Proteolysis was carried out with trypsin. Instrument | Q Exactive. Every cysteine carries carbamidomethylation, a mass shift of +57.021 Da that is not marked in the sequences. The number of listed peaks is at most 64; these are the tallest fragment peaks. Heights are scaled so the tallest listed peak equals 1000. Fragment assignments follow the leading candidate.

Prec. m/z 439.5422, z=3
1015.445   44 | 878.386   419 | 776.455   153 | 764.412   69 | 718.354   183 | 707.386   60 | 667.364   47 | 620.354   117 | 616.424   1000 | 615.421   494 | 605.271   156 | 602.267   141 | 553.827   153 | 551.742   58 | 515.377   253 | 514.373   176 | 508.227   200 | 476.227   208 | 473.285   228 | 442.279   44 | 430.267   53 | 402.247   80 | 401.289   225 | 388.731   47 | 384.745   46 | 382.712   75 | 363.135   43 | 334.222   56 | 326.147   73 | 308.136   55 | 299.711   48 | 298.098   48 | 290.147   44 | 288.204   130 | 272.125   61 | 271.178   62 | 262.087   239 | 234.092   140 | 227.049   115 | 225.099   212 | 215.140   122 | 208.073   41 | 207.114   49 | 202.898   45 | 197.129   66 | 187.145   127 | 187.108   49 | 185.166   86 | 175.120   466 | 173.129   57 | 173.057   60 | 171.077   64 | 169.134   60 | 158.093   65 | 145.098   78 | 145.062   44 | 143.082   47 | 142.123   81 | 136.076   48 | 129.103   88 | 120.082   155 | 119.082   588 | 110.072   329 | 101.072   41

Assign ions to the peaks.
175.120: y1 +R, 290.147: y2 +D, 476.227: y3 +W, 605.271: y4 +E, 718.354: y5 +L, 878.386: y6 +C, 1015.445: y7 +H, 508.227: y7 2+, 551.742: y8 2+ +S, 602.267: y9 2+ +T, 215.140: b2 +LT, 158.093: y1-NH3, 197.129: b2-H2O, 187.145: a2, 308.136: int(TSH-H2O), 326.147: int(TSH), 110.072: immonium H

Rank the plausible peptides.
LTSHCLEWDR, probability 99%